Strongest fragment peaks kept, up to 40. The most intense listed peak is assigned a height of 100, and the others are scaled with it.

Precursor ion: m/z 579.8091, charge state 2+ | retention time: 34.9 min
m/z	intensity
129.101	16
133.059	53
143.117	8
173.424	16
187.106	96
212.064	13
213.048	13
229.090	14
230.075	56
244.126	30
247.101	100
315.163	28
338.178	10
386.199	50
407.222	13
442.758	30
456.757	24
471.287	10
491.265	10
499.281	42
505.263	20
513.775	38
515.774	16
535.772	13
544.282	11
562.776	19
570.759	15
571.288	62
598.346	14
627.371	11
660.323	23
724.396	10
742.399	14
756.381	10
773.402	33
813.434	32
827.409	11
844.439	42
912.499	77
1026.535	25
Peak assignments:
133.06	y1 +N
247.10	y2 +N
660.32	y6
773.40	y7 +L
844.44	y8 +A
515.77	y9++ +K[Carboxymethyl]
544.28	y10++ +G
315.16	b3 +AGK[Carboxymethyl]
386.20	b4 +A
499.28	b5 +L
627.37	b6 +K
742.40	b7 +D
813.43	b8 +A
407.22	b8++
912.50	b9 +V
456.76	b9++
1026.54	b10 +N
513.78	b10++
229.09	y2-H2O
230.08	y2-NH3
756.38	y7-NH3
827.41	y8-NH3
535.77	y10-NH3++
724.40	b7-H2O
505.26	b10-NH3++
471.29	a5
571.29	p-NH3++
244.13	int GK[Carboxymethyl]
Top hit: AGK[Carboxymethyl]ALKDAVNN
Match confidence: 75%
Other possibilities: anything else (25%)

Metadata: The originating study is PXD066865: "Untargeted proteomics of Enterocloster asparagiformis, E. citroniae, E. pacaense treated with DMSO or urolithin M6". Sample conditions: material: cell lysate; treatment: vehicle (DMSO); time: 4 h. Cleaved with trypsin. Acquisition was done on Orbitrap Fusion.